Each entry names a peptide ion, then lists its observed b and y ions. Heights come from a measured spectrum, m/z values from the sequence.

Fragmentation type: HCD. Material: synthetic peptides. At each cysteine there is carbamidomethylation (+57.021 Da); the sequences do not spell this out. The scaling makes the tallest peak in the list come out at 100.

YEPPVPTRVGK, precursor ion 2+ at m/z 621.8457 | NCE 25
475.793 : 100 y9++
950.578 : 6 y9
293.113 : 5 b2
657.404 : 5 y6
853.525 : 4 y8
427.266 : 1 y8++
540.314 : 1 y10++
586.287 : 1 b5
147.113 : 1 y1
756.473 : 1 y7
390.166 : 1 b3
487.219 : 1 b4

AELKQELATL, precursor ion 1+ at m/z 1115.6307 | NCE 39
201.087 : 100 b2
570.325 : 59 b5
314.171 : 29 b3
699.367 : 27 b6

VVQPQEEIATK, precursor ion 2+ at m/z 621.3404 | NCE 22
915.478 : 100 y8
327.203 : 90 b3
522.272 : 68 y9++
199.144 : 41 b2
458.243 : 18 y8++
1043.537 : 14 y9
319.198 : 9 y3
571.806 : 6 y10++
248.160 : 4 y2
432.282 : 4 y4
561.324 : 4 y5
409.716 : 3 y7++
147.113 : 3 y1
690.367 : 3 y6
818.425 : 2 y7
923.483 : 1 b8
994.520 : 1 b9
552.314 : 1 b5
424.255 : 1 b4
810.399 : 1 b7
681.357 : 1 b6
1095.568 : 1 b10
1142.605 : 1 y10

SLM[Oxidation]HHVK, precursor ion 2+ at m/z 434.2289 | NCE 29
147.113 : 100 y1
667.334 : 78 y5
520.299 : 67 y4
201.123 : 59 b2
383.240 : 41 y3
622.277 : 39 b5
334.171 : 36 y5++
721.345 : 35 b6
390.713 : 32 y6++
246.181 : 30 y2
348.159 : 10 b3

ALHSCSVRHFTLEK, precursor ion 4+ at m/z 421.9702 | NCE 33
147.113 : 100 y1
500.917 : 62 y12+++
490.287 : 52 y4
276.155 : 46 y2
524.759 : 43 b9++
389.239 : 41 y3
682.343 : 39 y11++
456.229 : 31 b8++
322.187 : 29 b3
558.812 : 26 y9++
185.128 : 20 b2
638.827 : 18 y10++
455.231 : 16 y11+++
911.452 : 14 b8
648.817 : 13 b11++
350.175 : 12 b9+++
598.293 : 10 b10++
637.356 : 10 y5
409.219 : 9 b4
515.296 : 9 y8++
465.761 : 7 y7++
319.181 : 7 y5++
538.612 : 7 y13+++
774.414 : 6 y6
750.872 : 6 y12++
426.220 : 3 y10+++
755.350 : 3 b7

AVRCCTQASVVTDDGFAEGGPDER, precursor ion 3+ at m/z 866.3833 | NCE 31
630.284 : 100 y6
304.162 : 97 y2
1034.451 : 90 b9
1034.454 : 90 y10
830.364 : 84 y8
759.327 : 52 y7
1133.519 : 46 b10
1365.555 : 44 y13
1264.508 : 38 y12
1232.587 : 30 b11
876.381 : 28 b7
1149.481 : 26 y11
573.263 : 26 y5
175.119 : 24 y1
947.419 : 23 b8
517.729 : 23 b9++
517.731 : 23 y10++
1464.624 : 22 y14
977.432 : 21 y9
438.694 : 19 b7++
516.241 : 17 y4
474.213 : 15 b8++
748.323 : 14 b6
1563.689 : 9 b14
1563.692 : 9 y15
1448.662 : 9 b13
327.214 : 8 b3
567.263 : 6 b10++
861.384 : 5 y17++
171.113 : 5 b2
287.135 : 4 y5++
825.866 : 4 y16++
647.275 : 4 b5
419.188 : 4 y3
810.859 : 4 b15++

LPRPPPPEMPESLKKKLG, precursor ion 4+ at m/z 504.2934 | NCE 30
678.881 : 100 y12++
232.653 : 58 b4++
634.361 : 47 y17+++
281.179 : 40 b5++
500.314 : 34 y9++
464.298 : 30 b4
565.834 : 28 y10++
999.620 : 21 y9
727.408 : 20 y13++
630.355 : 13 y11++
329.705 : 11 b6++
367.245 : 9 b3
317.218 : 7 y3
442.753 : 7 b8++
189.123 : 7 y2
452.923 : 6 y12+++
485.274 : 6 y13+++
211.144 : 6 b2
445.313 : 4 y4
824.461 : 4 y15++
1130.660 : 4 y10
602.010 : 3 y16+++
387.266 : 3 y7++
556.800 : 3 b10++
884.499 : 2 b8
773.524 : 2 y7
561.351 : 2 b5

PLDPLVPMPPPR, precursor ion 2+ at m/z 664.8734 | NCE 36
694.370 : 100 y6
1003.576 : 65 y9
326.171 : 53 b3
211.144 : 31 b2
466.277 : 20 y4
793.439 : 15 y7
1118.603 : 14 y10
536.308 : 11 b5
423.224 : 8 b4
906.523 : 6 y8
597.318 : 4 y5
175.119 : 4 y1
635.376 : 3 b6
369.224 : 3 y3
1231.687 : 3 y11
272.172 : 1 y2

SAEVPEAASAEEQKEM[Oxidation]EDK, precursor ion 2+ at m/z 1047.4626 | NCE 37
288.119 : 100 b3
159.076 : 71 b2
1707.738 : 9 y15
795.355 : 8 y6
262.140 : 7 y2
1339.568 : 6 y11
387.187 : 6 b4
842.389 : 6 b9
538.218 : 6 y4
667.260 : 5 y5
854.373 : 5 y15++
1252.536 : 5 y10
1171.511 : 5 b12
1481.642 : 3 y13
1410.605 : 3 y12
923.414 : 3 y7
741.325 : 3 y13++
147.113 : 2 y1
1181.499 : 2 y9

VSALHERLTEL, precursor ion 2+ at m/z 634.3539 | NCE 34
897.479 : 100 y7
449.243 : 58 y7++
584.820 : 53 y10++
760.420 : 47 y6
1010.563 : 23 y8
1081.600 : 21 y9
258.145 : 20 b3
505.785 : 19 y8++
631.377 : 16 y5
568.807 : 15 b10++
1168.632 : 15 y10
132.102 : 14 y1
187.108 : 13 b2
504.285 : 13 b9++
541.304 : 13 y9++
508.288 : 8 b5
397.219 : 6 b7++
793.432 : 6 b7
453.761 : 5 b8++
371.229 : 3 b4